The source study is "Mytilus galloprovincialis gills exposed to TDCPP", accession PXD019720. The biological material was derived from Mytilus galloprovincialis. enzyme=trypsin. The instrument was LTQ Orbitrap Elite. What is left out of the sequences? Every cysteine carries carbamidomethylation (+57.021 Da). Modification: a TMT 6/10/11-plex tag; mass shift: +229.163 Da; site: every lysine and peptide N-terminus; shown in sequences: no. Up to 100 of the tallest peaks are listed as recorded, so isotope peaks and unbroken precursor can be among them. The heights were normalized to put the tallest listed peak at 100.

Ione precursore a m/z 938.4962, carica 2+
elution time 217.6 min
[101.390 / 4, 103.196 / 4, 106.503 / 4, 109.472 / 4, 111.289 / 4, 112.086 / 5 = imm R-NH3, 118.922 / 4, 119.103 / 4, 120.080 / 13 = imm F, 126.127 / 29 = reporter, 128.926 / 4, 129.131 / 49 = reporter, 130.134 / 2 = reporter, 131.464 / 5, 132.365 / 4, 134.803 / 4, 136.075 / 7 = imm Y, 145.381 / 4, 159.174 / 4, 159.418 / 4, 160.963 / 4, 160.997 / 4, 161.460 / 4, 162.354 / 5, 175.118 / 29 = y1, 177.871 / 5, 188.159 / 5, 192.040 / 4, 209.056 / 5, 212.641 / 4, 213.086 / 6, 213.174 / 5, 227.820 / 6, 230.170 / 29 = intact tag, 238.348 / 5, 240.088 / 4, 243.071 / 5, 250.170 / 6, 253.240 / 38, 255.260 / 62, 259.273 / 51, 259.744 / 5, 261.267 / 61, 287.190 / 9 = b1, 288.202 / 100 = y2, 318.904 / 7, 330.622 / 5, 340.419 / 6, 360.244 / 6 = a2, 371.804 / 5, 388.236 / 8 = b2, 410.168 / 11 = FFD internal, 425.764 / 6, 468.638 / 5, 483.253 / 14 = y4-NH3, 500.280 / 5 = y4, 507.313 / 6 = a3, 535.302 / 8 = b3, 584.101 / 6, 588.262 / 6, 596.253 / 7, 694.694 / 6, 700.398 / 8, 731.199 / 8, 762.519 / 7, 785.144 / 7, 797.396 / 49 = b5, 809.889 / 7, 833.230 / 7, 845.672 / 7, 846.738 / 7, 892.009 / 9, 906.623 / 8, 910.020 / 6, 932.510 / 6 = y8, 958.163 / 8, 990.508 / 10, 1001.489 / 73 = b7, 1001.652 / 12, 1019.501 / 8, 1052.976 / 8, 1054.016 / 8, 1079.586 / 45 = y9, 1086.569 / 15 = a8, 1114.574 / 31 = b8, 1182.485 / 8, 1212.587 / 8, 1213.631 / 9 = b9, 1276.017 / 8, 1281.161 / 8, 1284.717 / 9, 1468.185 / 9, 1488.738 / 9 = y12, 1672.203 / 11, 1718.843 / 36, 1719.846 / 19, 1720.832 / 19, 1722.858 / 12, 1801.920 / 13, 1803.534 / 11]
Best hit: GTFFDFGIVYPDLR (confidence 0.99)
Mods: only the fixed ones | Molecular formula: C88[13C]4H131N18[15N]O23 | Calculated mass: 1874.9770 Da | Precursor mass error: +0.5 ppm | Share of listed intensity explained: 44% | Bonds covered: 11 of 13 | Taxon: Mytilus galloprovincialis | Precursor neutral mass: 1874.978 Da | Order taken from the database: F4-D5, P11-D12